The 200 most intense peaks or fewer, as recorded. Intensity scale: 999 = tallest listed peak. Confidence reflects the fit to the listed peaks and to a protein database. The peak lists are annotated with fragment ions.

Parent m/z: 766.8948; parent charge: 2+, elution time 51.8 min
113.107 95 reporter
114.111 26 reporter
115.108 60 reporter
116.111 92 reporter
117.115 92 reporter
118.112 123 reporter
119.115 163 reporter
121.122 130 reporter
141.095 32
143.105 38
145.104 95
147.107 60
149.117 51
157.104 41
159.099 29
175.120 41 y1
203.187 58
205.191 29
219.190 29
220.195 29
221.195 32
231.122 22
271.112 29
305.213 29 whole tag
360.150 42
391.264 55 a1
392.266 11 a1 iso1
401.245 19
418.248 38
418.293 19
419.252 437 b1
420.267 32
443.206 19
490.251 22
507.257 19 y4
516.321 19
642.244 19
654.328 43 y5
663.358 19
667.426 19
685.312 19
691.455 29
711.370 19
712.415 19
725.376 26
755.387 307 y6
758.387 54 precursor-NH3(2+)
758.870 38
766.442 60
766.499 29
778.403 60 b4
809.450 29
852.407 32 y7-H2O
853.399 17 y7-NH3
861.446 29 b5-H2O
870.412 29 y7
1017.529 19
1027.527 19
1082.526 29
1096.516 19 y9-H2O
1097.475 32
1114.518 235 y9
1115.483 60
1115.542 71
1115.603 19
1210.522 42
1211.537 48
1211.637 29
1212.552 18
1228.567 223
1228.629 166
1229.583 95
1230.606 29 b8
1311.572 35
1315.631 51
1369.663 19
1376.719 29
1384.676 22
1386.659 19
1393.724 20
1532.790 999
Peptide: (itraq8)-NPFDTFFGQR, probability 99%
Elemental formula: C64[13C]7H101N18[15N]O19
Precursor error: +1.6 ppm
Share of listed intensity explained: 41%
Backbone bonds with an ion: 7 of 9
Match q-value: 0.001
Measured neutral mass: 1531.775 Da
Stretches of unproven order: P2-F3, F7-G8

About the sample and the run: The sample originates from Homo sapiens. Proteolysis was carried out with trypsin. Recorded on TripleTOF 5600.